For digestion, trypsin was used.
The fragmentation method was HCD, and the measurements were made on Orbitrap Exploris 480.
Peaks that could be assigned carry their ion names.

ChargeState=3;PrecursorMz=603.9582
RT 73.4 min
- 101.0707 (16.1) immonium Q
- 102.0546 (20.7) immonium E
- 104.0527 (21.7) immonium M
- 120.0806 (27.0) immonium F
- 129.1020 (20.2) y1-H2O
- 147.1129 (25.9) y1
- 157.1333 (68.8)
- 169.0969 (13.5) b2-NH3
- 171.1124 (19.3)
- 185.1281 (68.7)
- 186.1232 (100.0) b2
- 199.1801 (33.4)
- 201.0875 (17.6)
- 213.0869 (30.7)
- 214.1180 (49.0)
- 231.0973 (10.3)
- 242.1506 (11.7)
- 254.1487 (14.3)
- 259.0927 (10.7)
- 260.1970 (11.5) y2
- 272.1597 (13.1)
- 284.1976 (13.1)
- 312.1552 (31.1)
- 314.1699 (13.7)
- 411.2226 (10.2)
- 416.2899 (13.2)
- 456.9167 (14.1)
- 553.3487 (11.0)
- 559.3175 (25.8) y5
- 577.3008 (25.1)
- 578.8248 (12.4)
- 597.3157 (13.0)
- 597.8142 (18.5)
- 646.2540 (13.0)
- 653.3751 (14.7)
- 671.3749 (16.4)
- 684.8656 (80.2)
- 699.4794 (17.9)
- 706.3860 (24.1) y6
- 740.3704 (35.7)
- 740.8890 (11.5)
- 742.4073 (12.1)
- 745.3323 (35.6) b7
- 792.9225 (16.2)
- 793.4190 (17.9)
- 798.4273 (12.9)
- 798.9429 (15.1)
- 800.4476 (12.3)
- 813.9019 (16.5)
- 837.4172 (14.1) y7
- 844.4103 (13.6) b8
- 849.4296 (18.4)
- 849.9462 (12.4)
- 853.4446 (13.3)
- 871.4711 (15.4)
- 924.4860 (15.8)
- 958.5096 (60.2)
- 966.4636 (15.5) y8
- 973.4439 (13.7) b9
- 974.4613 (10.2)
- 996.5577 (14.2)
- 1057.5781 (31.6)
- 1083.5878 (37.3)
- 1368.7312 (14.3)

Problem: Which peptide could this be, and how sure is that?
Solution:
1. KGESEDVVEMFGNQLK [0.99]
Likely also present: LAEEPDVVSAFHQLQK, 3+, precursor 604.31. Ions: 185.1281 -> b2 | 314.1699 -> b3 | 653.3751 -> y5 | 871.4711 -> y7 | 958.5096 -> y8 | 1057.5781 -> y9 | 1368.7312 -> y12